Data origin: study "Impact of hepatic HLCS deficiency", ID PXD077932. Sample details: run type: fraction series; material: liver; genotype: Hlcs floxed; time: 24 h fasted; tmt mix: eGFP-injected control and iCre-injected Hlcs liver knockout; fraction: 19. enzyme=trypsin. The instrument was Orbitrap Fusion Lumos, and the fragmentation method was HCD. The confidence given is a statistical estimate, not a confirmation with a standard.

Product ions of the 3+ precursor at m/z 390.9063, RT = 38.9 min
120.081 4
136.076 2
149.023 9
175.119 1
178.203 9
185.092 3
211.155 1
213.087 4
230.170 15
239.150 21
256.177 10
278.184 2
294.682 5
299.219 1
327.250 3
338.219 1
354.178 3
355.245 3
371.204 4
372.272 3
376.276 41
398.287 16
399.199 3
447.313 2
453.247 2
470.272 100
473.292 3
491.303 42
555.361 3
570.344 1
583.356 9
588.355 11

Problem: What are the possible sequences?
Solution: VRVDLPDK[TMT6plex] - very strong

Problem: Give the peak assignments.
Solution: b2-NH3 2+ (120.081), int. PD-CO (185.092), int. PD (213.087), cleaved tag (230.170), b2-NH3 (239.150), b2 (256.177), y3 2+ (294.682), a3 (327.250), b3-NH3 (338.219), b3 (355.245), int. RVD (371.204), y1 (376.276), b4-NH3 (453.247), b4 (470.272), y2-H2O (473.292), y2 (491.303), a5 (555.361), y3-H2O (570.344), b5 (583.356), y3 (588.355)

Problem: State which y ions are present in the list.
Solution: y1, y2 and y3.

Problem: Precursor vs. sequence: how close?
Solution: The mass error is 0.0 ppm, as the calculated m/z is 390.9063.

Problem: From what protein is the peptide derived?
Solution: Ubiquitin-conjugating enzyme E2 H (Ube2h, P62257), residues 53 to 60.